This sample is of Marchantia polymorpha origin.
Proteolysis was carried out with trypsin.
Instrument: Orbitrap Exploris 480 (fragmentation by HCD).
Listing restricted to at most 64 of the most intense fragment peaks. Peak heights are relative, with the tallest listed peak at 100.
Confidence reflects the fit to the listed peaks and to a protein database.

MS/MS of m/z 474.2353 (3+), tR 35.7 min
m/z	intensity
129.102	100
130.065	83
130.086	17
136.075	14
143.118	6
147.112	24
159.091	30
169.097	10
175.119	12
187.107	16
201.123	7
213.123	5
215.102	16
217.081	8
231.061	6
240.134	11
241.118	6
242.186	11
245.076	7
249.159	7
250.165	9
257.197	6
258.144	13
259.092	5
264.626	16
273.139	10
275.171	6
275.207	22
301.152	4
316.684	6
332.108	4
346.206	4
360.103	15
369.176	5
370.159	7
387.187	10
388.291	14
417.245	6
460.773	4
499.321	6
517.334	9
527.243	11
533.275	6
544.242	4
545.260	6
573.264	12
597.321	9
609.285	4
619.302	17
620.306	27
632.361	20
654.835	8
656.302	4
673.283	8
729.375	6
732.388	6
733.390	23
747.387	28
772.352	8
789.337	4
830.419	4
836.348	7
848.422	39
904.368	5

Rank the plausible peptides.
KEEWTDDELKK - 0.99

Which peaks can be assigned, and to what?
{"y1-H2O": 129.102, "y1-NH3": 130.086, "y1": 147.112, "imm W": 159.091, "b2-H2O": 240.134, "b2-NH3": 241.118, "y4-H2O^2": 250.165, "y2-H2O": 257.197, "b2": 258.144, "y2": 275.207, "y5^2": 316.684, "internal TDD": 332.108, "internal DDE": 360.103, "b3-H2O": 369.176, "b3-NH3": 370.159, "b3": 387.187, "y3": 388.291, "y4-H2O": 499.321, "y4": 517.334, "b4": 573.264, "y5": 632.361, "b5-H2O": 656.302, "y6-H2O": 729.375, "y6": 747.387, "b6": 789.337, "y7-H2O": 830.419, "b7": 904.368}
Likely interfering peptide: VDISDAAQK [z=2] - b2 215.102, y2 275.171, y3 346.206, y4 417.245, y6 619.302, y7 732.388